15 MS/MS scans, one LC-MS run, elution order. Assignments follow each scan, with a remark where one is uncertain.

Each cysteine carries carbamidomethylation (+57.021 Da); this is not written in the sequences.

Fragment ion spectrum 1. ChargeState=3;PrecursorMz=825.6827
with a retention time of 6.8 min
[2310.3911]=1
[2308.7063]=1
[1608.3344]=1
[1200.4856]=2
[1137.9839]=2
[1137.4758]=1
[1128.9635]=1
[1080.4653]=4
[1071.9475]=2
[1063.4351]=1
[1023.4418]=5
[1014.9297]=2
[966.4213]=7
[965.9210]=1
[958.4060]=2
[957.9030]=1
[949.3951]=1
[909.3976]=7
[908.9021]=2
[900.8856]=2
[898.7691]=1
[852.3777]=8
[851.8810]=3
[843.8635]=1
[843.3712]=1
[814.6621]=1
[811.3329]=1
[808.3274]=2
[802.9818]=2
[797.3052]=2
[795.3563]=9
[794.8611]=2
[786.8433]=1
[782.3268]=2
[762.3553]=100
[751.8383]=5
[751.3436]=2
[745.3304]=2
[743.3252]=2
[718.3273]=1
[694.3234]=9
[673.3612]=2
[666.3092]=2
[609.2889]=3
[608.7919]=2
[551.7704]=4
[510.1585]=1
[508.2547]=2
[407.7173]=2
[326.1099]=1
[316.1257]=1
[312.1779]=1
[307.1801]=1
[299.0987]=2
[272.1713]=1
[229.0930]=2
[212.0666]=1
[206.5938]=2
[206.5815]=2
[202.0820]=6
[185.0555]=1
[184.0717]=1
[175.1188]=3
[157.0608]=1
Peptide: SNNNNNNNSN[Deamidated]GNNSSNSNANRPR 85%
Ion assignments: 175.12 [y1], 272.17 [y2], 307.18 [y5++], 407.72 [y7++], 508.25 [y9++], 551.77 [y10++], 608.79 [y11++], 694.32 [y13++], 751.84 [y14++], 795.36 [y15++], 852.38 [y16++], 909.40 [y17++], 966.42 [y18++], 1023.44 [y19++], 1080.47 [y20++], 1137.48 [y21++], 202.08 [b2], 316.13 [b3], 743.33 [y14-NH3++], 786.84 [y15-NH3++], 843.37 [y16-H2O++], 843.86 [y16-NH3++], 900.89 [y17-NH3++], 957.90 [y18-NH3++], 1014.93 [y19-NH3++], 1071.95 [y20-NH3++], 1128.96 [y21-NH3++], 184.07 [b2-H2O], 185.06 [b2-NH3], 299.10 [b3-NH3], 609.29 [y11++ isotope], 958.41 [y18-NH3++ isotope], 1137.98 [y21++ isotope]

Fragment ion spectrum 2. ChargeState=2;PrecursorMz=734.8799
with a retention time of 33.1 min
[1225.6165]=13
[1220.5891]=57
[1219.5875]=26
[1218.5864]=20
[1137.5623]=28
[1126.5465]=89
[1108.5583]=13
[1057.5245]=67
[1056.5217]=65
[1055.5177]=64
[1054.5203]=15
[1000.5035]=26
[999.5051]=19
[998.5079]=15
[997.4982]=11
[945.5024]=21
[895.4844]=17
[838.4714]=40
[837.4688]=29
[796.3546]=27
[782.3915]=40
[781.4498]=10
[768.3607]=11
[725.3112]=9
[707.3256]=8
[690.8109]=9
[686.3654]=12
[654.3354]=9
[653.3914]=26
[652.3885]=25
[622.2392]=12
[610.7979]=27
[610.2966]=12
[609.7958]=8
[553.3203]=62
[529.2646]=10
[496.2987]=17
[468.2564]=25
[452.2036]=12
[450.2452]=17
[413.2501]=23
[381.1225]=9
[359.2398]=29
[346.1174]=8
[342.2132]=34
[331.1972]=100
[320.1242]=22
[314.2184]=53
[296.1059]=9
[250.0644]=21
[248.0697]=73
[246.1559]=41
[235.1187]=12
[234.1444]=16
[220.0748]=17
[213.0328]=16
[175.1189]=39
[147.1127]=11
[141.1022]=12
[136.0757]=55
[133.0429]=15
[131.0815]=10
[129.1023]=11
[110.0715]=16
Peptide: K[GG]VACIGAWHPSK with an M+1 precursor 99%
Ion assignments: 147.11 [y1], 234.14 [y2], 331.20 [y3], 468.26 [y4], 654.34 [y5], 782.39 [y7], 895.48 [y8], 1055.52 [y9], 1126.55 [y10], 1225.62 [y11], 342.21 [b2], 413.25 [b3], 686.37 [b5], 1000.50 [b8], 1137.56 [b9], 129.10 [y1-H2O], 450.25 [y4-H2O], 314.22 [a2], 452.20 [int(GAWH)], 110.07 [immonium H], 133.04 [immonium C(cam)], 1056.52 [y9 isotope], 1057.52 [y9 2nd isotope]

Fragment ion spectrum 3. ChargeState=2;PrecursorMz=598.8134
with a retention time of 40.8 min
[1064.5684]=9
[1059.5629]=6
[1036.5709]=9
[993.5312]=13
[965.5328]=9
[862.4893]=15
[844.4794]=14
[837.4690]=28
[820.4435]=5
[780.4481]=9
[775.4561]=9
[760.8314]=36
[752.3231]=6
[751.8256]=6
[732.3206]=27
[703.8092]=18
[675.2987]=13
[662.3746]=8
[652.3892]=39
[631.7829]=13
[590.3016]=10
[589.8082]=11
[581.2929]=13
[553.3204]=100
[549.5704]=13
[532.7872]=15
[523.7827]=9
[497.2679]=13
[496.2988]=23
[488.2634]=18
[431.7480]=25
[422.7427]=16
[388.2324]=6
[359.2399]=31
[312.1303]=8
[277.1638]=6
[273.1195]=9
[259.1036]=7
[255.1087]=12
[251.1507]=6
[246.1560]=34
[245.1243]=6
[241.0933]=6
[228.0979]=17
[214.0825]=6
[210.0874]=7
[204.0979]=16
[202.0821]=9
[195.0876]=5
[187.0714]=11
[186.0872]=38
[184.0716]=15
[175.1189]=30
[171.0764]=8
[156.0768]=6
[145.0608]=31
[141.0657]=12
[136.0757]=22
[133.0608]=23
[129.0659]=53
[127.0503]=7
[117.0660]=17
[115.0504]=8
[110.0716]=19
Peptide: HTRPGLLSMAN 99%
Ion assignments: 133.06 [y1], 204.10 [y2], 1059.56 [y10], 662.37 [b6], 775.46 [b7], 388.23 [b7++], 862.49 [b8], 431.75 [b8++], 993.53 [b9], 497.27 [b9++], 1064.57 [b10], 532.79 [b10++], 115.05 [y1-H2O], 186.09 [y2-H2O], 187.07 [y2-NH3], 844.48 [b8-H2O], 422.74 [b8-H2O++], 488.26 [b9-H2O++], 523.78 [b10-H2O++], 965.53 [a9], 1036.57 [a10], 589.81 [parent-H2O++], 590.30 [parent-NH3++], 110.07 [immonium H]

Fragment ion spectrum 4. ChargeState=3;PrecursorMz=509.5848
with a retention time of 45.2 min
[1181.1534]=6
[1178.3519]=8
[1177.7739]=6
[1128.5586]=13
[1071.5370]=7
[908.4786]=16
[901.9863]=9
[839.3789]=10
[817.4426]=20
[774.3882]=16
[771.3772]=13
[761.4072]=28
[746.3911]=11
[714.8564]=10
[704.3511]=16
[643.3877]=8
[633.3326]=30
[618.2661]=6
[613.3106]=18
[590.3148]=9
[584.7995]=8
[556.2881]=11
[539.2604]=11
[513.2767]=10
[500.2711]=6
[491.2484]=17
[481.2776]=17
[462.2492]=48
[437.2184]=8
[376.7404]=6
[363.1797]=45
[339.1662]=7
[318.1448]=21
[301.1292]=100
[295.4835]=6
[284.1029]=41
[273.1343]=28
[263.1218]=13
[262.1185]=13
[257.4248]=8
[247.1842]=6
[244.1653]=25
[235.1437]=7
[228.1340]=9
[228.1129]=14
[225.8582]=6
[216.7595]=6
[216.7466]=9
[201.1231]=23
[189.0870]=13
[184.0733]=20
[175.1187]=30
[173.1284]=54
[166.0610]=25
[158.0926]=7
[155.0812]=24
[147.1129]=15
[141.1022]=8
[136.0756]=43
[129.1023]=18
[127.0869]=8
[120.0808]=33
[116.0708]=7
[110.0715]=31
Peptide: YHPGYFGK[GG]VGMR with an M+1 precursor 99%
Ion assignments: 175.12 [y1], 363.18 [y3], 462.25 [y4], 761.41 [y6], 908.48 [y7], 1071.54 [y8], 1128.56 [y9], 613.31 [y10++], 301.13 [b2], 618.27 [b5], 158.09 [y1-NH3], 273.13 [a2], 127.09 [int(PG-CO)], 155.08 [int(PG)], 318.14 [int(PGY)], 110.07 [immonium H], 120.08 [immonium F], 136.08 [immonium Y]

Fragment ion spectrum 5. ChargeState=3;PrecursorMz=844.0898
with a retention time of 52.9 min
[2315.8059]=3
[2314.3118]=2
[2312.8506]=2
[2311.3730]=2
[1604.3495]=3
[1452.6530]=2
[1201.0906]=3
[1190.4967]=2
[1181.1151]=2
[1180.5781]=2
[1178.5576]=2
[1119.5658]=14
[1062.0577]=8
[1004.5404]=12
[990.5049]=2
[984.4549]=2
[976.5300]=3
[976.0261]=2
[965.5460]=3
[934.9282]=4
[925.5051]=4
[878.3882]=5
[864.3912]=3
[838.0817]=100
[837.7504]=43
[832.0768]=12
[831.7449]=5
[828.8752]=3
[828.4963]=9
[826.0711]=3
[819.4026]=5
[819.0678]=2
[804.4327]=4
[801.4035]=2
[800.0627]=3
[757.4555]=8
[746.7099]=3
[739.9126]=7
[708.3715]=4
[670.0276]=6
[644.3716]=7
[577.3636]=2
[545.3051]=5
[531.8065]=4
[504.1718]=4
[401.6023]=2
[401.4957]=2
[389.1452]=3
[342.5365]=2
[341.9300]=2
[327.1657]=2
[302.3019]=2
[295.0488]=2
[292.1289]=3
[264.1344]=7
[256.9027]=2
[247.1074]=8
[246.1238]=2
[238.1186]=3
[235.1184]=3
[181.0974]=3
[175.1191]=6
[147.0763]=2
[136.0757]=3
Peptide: QYDDGTK[GG]ERPYPHAIVAGIER with an M+1 precursor 99%
Ion assignments: 175.12 [y1], 545.31 [y5], 644.37 [y6], 757.46 [y7], 828.50 [y8], 965.55 [y9], 531.81 [y10++], 739.91 [y13++], 804.43 [y14++], 925.51 [y15++], 976.03 [y16++], 1004.54 [y17++], 1062.06 [y18++], 708.37 [y18+++], 1119.57 [y19++], 746.71 [y19+++], 1201.09 [y20++], 292.13 [b2], 389.15 [b3-H2O], 504.17 [b4-H2O], 1190.50 [b9-NH3], 878.39 [b14-NH3++], 934.93 [b15-NH3++], 984.45 [b16-NH3++], 264.13 [a2], 837.75 [parent-H2O+++], 838.08 [parent-NH3+++], 235.12 [int(PH)], 136.08 [immonium Y], 976.53 [y16++ isotope]

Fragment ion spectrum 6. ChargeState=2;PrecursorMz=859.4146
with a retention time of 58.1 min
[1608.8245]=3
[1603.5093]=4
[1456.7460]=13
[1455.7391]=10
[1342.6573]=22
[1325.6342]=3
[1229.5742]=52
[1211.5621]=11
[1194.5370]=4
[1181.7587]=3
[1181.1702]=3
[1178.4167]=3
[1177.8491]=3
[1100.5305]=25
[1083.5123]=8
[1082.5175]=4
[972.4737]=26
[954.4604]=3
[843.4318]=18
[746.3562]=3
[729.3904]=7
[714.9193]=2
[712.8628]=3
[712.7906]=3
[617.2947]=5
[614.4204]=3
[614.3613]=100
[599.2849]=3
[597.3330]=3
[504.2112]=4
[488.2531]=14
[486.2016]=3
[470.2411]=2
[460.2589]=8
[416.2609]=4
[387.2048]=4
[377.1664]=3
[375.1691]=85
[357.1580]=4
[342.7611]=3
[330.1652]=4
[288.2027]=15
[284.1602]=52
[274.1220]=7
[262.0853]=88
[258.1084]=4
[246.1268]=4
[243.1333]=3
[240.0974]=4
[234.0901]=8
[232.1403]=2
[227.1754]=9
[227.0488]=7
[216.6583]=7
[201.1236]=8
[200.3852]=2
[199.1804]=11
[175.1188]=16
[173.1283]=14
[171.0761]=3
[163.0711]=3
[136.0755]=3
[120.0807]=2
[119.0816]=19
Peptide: TCLIEQENDPTQLR with an M+1 precursor 99%
Ion assignments: 175.12 [y1], 288.20 [y2], 416.26 [y3], 614.36 [y5], 729.39 [y6], 843.43 [y7], 972.47 [y8], 1100.53 [y9], 1229.57 [y10], 1342.66 [y11], 1455.74 [y12], 262.09 [b2], 375.17 [b3], 488.25 [b4], 617.29 [b5], 597.33 [y5-NH3], 954.46 [y8-H2O], 1082.52 [y9-H2O], 1083.51 [y9-NH3], 1211.56 [y10-H2O], 1325.63 [y11-NH3], 357.16 [b3-H2O], 470.24 [b4-H2O], 599.28 [b5-H2O], 234.09 [a2], 460.26 [a4], 199.18 [int(LI-CO)], 227.18 [int(LI)], 240.10 [int(EQ-H2O)], 243.13 [int(IE)], 246.13 [int(CL-CO)], 258.11 [int(EQ)], 274.12 [int(CL)], 387.20 [int(CLI)], 1456.75 [y12 isotope]

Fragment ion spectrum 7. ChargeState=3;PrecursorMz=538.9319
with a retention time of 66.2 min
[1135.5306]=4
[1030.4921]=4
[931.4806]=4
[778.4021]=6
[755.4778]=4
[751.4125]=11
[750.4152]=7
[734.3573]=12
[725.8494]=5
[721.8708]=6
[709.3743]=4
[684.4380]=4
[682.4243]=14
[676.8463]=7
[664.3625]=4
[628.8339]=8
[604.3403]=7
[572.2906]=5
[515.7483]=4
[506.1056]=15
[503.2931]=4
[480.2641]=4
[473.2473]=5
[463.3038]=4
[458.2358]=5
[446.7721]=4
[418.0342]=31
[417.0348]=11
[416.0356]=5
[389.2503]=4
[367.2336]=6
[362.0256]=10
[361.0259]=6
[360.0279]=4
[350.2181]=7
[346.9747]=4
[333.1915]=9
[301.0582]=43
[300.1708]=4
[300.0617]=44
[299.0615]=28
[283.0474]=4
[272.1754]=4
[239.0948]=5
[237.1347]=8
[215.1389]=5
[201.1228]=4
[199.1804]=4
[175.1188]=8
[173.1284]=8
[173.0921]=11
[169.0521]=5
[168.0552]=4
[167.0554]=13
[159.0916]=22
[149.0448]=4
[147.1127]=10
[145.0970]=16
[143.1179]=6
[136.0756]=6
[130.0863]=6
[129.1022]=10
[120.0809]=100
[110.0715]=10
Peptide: FN[Deamidated]GGGHINHSLFWK 75%
Ion assignments: 147.11 [y1], 333.19 [y2], 480.26 [y3], 931.48 [y7], 676.85 [y12++], 734.36 [y13++], 1135.53 [b11], 129.10 [y1-H2O], 130.09 [y1-NH3], 110.07 [immonium H], 120.08 [immonium F], 159.09 [immonium W]

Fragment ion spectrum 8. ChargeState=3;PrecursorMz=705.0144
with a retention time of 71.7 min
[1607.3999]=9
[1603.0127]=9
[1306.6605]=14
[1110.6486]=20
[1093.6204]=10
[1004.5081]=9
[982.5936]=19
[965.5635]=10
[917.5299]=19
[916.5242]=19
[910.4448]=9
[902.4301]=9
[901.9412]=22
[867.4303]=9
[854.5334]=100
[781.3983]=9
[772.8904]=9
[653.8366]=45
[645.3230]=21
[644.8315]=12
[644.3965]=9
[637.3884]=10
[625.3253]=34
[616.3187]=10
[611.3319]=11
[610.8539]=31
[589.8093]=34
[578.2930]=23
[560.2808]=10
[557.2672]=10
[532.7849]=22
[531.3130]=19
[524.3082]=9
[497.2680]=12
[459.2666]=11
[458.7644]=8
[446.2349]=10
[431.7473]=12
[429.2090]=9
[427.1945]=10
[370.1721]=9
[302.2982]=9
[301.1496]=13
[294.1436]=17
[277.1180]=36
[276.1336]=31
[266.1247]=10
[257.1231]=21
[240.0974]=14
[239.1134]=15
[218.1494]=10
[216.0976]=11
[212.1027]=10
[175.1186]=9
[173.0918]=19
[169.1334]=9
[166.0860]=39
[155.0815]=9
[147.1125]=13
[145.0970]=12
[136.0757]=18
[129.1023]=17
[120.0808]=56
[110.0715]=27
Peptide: HTRPGLLSMANAGPGTNGSQF 99%
Ion assignments: 166.09 [y1], 294.14 [y2], 239.11 [b2], 431.75 [b8++], 497.27 [b9++], 532.78 [b10++], 589.81 [b11++], 625.33 [b12++], 1306.66 [b13], 653.84 [b13++], 781.40 [b16++], 910.44 [b19++], 276.13 [y2-H2O], 277.12 [y2-NH3], 616.32 [b12-H2O++], 644.83 [b13-H2O++], 645.32 [b13-NH3++], 772.89 [b16-NH3++], 155.08 [int(PG)], 212.10 [int(GPG)], 216.10 [int(TN)], 257.12 [int(ANA)], 370.17 [int(PGTN)], 427.19 [int(PGTNG)], 110.07 [immonium H], 120.08 [immonium F]

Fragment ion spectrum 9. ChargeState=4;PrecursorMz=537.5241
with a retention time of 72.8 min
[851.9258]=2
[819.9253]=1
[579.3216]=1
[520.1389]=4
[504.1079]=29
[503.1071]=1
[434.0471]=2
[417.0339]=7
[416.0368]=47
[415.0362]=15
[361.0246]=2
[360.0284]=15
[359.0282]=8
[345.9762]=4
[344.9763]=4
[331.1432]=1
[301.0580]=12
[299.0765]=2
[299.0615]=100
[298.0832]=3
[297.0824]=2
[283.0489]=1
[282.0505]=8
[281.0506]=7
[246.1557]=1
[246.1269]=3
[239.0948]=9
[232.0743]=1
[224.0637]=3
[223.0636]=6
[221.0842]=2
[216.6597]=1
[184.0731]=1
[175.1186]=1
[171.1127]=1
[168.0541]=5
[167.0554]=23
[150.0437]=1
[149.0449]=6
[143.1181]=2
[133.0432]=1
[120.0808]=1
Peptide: VACIGAWHPSK[GG]VM[Oxidation]FSVAR with an M+1 precursor 75%
Ion assignments: 175.12 [y1], 246.16 [y2], 579.32 [y5], 851.93 [y14++], 171.11 [b2], 331.14 [b3], 819.93 [y14-CH4SO++], 143.12 [a2], 120.08 [immonium F], 133.04 [immonium C(cam)]

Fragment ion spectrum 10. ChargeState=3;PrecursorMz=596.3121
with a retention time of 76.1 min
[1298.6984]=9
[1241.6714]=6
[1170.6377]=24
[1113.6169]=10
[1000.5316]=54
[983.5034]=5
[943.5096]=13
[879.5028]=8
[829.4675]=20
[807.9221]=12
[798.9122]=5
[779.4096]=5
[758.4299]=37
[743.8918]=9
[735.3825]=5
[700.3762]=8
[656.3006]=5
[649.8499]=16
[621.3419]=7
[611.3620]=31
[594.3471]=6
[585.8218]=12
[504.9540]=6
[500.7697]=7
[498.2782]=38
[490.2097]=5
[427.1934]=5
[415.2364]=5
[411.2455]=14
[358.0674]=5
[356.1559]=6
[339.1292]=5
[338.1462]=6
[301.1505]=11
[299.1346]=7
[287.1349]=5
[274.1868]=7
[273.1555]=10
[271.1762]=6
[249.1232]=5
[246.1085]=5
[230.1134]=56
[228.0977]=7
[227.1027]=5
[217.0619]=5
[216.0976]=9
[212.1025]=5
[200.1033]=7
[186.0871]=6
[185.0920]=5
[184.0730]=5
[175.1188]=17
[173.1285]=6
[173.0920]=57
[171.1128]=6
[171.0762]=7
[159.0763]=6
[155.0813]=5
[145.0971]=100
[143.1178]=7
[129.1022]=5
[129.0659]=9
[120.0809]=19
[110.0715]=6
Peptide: TAGASTGAGLGNAFLSHVR 99%
Ion assignments: 175.12 [y1], 274.19 [y2], 411.25 [y3], 498.28 [y4], 611.36 [y5], 758.43 [y6], 829.47 [y7], 415.24 [y7++], 943.51 [y8], 1000.53 [y9], 500.77 [y9++], 1113.62 [y10], 1170.64 [y11], 585.82 [y11++], 1241.67 [y12], 621.34 [y12++], 1298.70 [y13], 649.85 [y13++], 700.38 [y14++], 743.89 [y15++], 779.41 [y16++], 807.92 [y17++], 173.09 [b2], 230.11 [b3], 301.15 [b4], 983.50 [y9-NH3], 735.38 [y15-NH3++], 798.91 [y17-H2O++], 155.08 [b2-H2O], 212.10 [b3-H2O], 656.30 [b9-H2O], 145.10 [a2], 273.16 [a4], 129.07 [int(AG)], 143.12 [int(GL-CO)], 159.08 [int(AS)], 171.11 [int(GL)], 186.09 [int(NA)], 200.10 [int(AGA)], 216.10 [int(GAS)], 228.10 [int(STG-H2O)], 246.11 [int(STG)], 287.13 [int(AGAS)], 110.07 [immonium H], 120.08 [immonium F]

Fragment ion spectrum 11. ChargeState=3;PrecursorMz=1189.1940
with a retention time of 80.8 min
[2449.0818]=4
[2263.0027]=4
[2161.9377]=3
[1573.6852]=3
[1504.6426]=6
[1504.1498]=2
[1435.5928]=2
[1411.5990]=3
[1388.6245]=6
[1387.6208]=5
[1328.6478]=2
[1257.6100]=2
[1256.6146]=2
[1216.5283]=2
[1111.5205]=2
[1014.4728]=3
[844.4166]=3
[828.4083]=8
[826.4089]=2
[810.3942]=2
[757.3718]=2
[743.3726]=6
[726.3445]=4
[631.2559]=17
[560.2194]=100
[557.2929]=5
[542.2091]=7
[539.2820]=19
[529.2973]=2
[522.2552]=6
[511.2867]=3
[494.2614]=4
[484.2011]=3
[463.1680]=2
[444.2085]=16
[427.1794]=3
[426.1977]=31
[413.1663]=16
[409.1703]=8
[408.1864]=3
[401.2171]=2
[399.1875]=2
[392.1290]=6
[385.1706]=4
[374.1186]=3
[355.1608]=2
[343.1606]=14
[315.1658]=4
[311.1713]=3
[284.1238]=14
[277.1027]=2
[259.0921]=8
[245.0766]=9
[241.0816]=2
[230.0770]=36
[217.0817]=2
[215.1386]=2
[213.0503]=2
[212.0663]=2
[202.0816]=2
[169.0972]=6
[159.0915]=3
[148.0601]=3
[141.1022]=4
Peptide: DNLTLWTSDMQENEAK[GG]GEPTKEETAAPADEE with an M+2 precursor 85%
Ion assignments: 148.06 [y1], 277.10 [y2], 392.13 [y3], 463.17 [y4], 560.22 [y5], 631.26 [y6], 1387.62 [y13], 1573.69 [y15], 1504.15 [y26++], 230.08 [b2], 343.16 [b3], 444.21 [b4], 557.29 [b5], 743.37 [b6], 844.42 [b7], 259.09 [y2-H2O], 374.12 [y3-H2O], 542.21 [y5-H2O], 212.07 [b2-H2O], 213.05 [b2-NH3], 426.20 [b4-H2O], 427.18 [b4-NH3], 539.28 [b5-H2O], 726.34 [b6-NH3], 826.41 [b7-H2O], 202.08 [a2], 315.17 [a3], 529.30 [a5], 141.10 [int(AP-CO)], 169.10 [int(AP)], 215.14 [int(LT)], 217.08 [int(DE-CO)], 245.08 [int(DE)], 284.12 [int(GEP)], 311.17 [int(AAPA)], 355.16 [int(APAD)], 385.17 [int(GEPT)], 401.22 [int(TLW)], 413.17 [int(PADE)], 159.09 [immonium W], 1388.62 [y13 isotope], 1504.64 [y26++ isotope]

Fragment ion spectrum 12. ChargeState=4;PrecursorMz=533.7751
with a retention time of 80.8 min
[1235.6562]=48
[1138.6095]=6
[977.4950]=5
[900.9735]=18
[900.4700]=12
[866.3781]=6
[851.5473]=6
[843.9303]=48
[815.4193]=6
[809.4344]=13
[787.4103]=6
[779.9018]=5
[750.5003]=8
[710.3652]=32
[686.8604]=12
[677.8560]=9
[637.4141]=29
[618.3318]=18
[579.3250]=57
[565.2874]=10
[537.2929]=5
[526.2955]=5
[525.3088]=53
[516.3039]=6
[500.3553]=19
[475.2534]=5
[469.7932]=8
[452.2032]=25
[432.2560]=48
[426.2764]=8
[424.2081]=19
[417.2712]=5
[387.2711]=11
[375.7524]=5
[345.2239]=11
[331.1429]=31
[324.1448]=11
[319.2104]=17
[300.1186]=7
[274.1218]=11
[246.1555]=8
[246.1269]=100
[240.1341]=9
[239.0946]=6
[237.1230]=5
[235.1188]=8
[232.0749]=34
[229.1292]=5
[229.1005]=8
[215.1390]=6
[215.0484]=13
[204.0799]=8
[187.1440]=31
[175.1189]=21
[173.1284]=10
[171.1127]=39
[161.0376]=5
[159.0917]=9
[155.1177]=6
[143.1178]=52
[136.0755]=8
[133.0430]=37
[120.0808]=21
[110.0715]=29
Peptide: VACIGAWHPSK[GG]VMFSVAR with an M+2 precursor 99%
Ion assignments: 175.12 [y1], 246.16 [y2], 345.22 [y3], 432.26 [y4], 579.33 [y5], 710.37 [y6], 809.43 [y7], 1138.61 [y9], 1235.66 [y10], 618.33 [y10++], 686.86 [y11++], 779.90 [y12++], 815.42 [y13++], 843.93 [y14++], 900.47 [y15++], 171.11 [b2], 331.14 [b3], 229.13 [y2-NH3], 677.86 [y11-H2O++], 143.12 [a2], 204.08 [int(AC-CO)], 232.07 [int(AC)], 235.12 [int(HP)], 246.13 [int(CI-CO)], 274.12 [int(CI)], 324.14 [int(WH)], 452.20 [int(GAWH)], 526.30 [int(PSK[GG]V)], 110.07 [immonium H], 120.08 [immonium F], 133.04 [immonium C(cam)], 159.09 [immonium W], 900.97 [y15++ isotope]

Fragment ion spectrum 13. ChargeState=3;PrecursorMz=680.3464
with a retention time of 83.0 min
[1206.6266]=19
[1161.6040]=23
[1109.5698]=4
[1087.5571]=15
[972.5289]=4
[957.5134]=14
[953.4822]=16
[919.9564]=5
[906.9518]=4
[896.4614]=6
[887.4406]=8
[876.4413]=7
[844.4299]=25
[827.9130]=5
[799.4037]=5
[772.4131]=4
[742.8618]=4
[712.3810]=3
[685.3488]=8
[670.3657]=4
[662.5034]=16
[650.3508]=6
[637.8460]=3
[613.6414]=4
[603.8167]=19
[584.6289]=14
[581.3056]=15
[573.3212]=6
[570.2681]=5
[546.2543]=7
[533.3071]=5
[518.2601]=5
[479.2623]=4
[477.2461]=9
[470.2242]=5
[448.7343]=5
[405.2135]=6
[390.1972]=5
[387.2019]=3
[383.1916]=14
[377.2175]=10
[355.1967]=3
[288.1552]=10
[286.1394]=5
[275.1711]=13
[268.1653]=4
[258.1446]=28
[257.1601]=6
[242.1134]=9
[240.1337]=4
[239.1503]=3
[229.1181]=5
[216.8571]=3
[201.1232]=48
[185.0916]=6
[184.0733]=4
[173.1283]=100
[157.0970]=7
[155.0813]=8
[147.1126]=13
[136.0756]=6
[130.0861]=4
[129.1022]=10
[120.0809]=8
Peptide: SISPGLDYPGVGPEHSWLK 99%
Ion assignments: 147.11 [y1], 533.31 [y4], 670.37 [y5], 799.40 [y6], 896.46 [y7], 448.73 [y7++], 953.48 [y8], 477.25 [y8++], 1109.57 [y10], 1206.63 [y11], 603.82 [y11++], 685.35 [y12++], 742.86 [y13++], 827.91 [y15++], 876.44 [y16++], 584.63 [y16+++], 919.96 [y17++], 613.64 [y17+++], 201.12 [b2], 288.16 [b3], 129.10 [y1-H2O], 130.09 [y1-NH3], 173.13 [a2], 155.08 [int(PG)], 157.10 [int(GV)], 185.09 [int(SP)], 229.12 [int(LD)], 242.11 [int(SPG)], 268.17 [int(PGL)], 286.14 [int(GLD)], 355.20 [int(ISPG)], 383.19 [int(PGLD)], 387.20 [int(SWL)], 546.25 [int(PGLDY)], 136.08 [immonium Y]

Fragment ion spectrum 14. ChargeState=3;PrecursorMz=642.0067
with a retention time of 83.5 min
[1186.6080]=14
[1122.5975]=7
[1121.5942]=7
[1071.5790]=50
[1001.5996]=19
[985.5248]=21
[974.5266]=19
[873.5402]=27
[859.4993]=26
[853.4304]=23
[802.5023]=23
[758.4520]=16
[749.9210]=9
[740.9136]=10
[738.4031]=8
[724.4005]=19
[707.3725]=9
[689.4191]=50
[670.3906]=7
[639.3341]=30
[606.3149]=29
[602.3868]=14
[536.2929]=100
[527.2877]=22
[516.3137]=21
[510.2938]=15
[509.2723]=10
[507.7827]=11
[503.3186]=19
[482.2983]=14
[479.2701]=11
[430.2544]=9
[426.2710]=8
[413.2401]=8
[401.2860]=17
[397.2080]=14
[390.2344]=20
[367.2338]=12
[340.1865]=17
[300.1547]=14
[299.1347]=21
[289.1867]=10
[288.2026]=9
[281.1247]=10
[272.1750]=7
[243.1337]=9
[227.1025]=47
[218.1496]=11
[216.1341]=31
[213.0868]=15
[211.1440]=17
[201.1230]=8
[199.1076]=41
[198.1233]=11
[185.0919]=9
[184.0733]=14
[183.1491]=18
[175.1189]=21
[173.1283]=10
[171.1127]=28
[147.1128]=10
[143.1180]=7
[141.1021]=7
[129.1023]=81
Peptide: PELGLEVDPDTK[GG]DLLR 99%
Ion assignments: 175.12 [y1], 288.20 [y2], 401.29 [y3], 516.31 [y4], 758.45 [y5], 859.50 [y6], 430.25 [y6++], 974.53 [y7], 1071.58 [y8], 536.29 [y8++], 1186.61 [y9], 227.10 [b2], 340.19 [b3], 397.21 [b4], 510.29 [b5], 639.33 [b6], 738.40 [b7], 853.43 [b8], 527.29 [y8-H2O++], 199.11 [a2], 482.30 [a5], 143.12 [int(LG-CO)], 171.11 [int(LG)], 185.09 [int(DP-CO)], 213.09 [int(DP)], 243.13 [int(EL)], 300.15 [int(ELG)], 413.24 [int(ELGL)]

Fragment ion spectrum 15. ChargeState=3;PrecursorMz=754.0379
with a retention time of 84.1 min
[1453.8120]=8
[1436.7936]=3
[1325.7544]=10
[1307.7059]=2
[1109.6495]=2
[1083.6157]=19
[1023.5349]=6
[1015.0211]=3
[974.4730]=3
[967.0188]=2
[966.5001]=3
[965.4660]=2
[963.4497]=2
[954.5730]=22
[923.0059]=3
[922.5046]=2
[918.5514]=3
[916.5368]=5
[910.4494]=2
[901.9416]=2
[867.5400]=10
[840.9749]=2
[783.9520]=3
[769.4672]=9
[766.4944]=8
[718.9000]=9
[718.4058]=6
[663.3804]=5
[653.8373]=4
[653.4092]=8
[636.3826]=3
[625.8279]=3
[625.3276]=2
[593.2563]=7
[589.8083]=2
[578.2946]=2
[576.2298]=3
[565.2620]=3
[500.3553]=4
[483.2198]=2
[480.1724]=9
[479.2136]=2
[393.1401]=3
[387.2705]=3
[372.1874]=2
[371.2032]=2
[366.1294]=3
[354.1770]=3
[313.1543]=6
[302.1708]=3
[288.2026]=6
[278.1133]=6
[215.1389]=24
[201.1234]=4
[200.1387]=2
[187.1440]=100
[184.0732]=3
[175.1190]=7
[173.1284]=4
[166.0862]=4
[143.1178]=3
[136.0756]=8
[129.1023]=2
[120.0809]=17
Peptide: HTRPGLLSMANAGPGTNGSQFF 85%
Ion assignments: 166.09 [y1], 313.15 [y2], 589.81 [b11++], 625.33 [b12++], 653.84 [b13++], 910.45 [b19++], 974.47 [b20++], 901.94 [b19-NH3++], 965.47 [b20-H2O++], 120.08 [immonium F], 625.83 [b12++ isotope]

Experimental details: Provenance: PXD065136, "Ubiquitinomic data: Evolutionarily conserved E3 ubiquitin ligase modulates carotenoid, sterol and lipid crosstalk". Species of origin: Phaffia rhodozyma. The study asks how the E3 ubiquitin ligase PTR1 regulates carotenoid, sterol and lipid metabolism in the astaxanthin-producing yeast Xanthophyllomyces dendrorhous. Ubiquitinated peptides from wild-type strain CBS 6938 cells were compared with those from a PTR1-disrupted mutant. Recorded for this sample: strain: CBS 6938; material: cells; time: 12 h culture; extract: K-ε-GG ubiquitin remnant peptide enrichment. Peptides were produced with trypsin as the protease. The peptide ions were fragmented by HCD; the mass spectrometer was Q Exactive HF-X.